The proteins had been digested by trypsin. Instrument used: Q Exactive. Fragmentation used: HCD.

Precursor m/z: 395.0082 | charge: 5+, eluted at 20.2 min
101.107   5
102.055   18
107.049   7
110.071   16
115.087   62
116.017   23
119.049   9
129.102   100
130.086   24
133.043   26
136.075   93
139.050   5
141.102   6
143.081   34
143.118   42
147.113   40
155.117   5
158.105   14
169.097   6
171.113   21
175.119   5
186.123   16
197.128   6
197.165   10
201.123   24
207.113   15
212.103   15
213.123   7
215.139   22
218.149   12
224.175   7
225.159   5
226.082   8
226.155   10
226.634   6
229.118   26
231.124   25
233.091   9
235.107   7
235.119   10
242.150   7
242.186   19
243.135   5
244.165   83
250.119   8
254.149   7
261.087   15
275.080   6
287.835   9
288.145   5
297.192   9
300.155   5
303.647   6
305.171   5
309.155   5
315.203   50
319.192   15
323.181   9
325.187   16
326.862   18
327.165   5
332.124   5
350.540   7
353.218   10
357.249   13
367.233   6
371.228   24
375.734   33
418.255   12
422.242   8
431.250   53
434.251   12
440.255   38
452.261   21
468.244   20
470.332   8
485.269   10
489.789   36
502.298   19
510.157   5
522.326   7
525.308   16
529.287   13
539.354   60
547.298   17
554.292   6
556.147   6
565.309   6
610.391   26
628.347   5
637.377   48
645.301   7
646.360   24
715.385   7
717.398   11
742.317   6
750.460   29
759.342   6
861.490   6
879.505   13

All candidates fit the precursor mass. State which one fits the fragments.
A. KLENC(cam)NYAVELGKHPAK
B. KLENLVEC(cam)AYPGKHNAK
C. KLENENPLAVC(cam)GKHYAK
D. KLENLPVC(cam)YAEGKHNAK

Answer: A, KLENC(cam)NYAVELGKHPAK. b and y ions that find a matching peak: 21 for A, 5 for B, 6 for C and 5 for D.

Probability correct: 99%
Peak annotations:
ion	m/z
a1	101.107
immonium E	102.055
immonium H	110.071
y1-H2O	129.102
y1-NH3	130.086
immonium C(cam)	133.043
immonium Y	136.075
internal-PA-CO	141.102
internal-AV-CO	143.118
y1	147.113
y3^2	158.105
internal-PA	169.097
internal-AV	171.113
internal-GK	186.123
y2-NH3	201.123
internal-YA-CO	207.113
internal-LE-CO	215.139
y2	218.149
b2-H2O	224.175
b2-NH3	225.159
y4^2	226.634
internal-VE	229.118
internal-YA	235.107
internal-HP	235.119
b2	242.186
internal-LE	243.135
internal-NC(cam)	275.080
y3-H2O	297.192
internal-AVE	300.155
y3	315.203
y6^2	319.192
internal-GKH	323.181
y9^3	326.862
y10^3	350.540
b3-H2O	353.218
b3	371.228
y7^2	375.734
y8-H2O^2	431.250
y4-H2O	434.251
y8^2	440.255
y4	452.261
b4-NH3	468.244
b4	485.269
y9^2	489.789
y10^2	525.308
y6	637.377
b5	645.301
b6-NH3	742.317
y7	750.460
b6	759.342
y8-H2O	861.490
y8	879.505